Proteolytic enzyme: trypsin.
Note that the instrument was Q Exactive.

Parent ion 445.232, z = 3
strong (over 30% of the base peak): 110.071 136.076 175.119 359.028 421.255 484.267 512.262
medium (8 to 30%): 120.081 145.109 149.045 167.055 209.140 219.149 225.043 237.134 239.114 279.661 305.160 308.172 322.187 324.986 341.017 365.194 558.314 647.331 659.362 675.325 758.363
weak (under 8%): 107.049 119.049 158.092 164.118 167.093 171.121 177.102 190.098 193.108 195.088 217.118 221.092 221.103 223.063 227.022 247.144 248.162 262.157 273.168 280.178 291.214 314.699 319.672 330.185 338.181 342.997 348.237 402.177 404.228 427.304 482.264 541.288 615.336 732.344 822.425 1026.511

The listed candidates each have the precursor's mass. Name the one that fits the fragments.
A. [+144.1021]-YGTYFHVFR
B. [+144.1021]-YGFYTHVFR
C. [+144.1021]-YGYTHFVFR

[+144.1021]-YGFYTHVFR, option B.

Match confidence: very strong, 99%
Fragment assignments: 110.071 -> immonium H, 120.081 -> immonium F, 136.076 -> immonium Y, 145.109 -> whole tag, 158.092 -> y1-NH3, 175.119 -> y1, 209.140 -> internal HV-CO, 219.149 -> internal VF-CO, 221.103 -> internal TH-H2O, 237.134 -> internal HV, 239.114 -> internal TH, 247.144 -> internal VF, 279.661 -> y4++, 280.178 -> a1, 305.160 -> y2-NH3, 308.172 -> b1, 322.187 -> y2, 330.185 -> y5++, 338.181 -> internal THV, 365.194 -> b2, 402.177 -> internal YTH, 404.228 -> y3-NH3, 421.255 -> y3, 484.267 -> a3, 512.262 -> b3, 541.288 -> y4-NH3, 558.314 -> y4, 647.331 -> a4, 659.362 -> y5, 675.325 -> b4, 758.363 -> b5-H2O, 822.425 -> y6, 1026.511 -> y8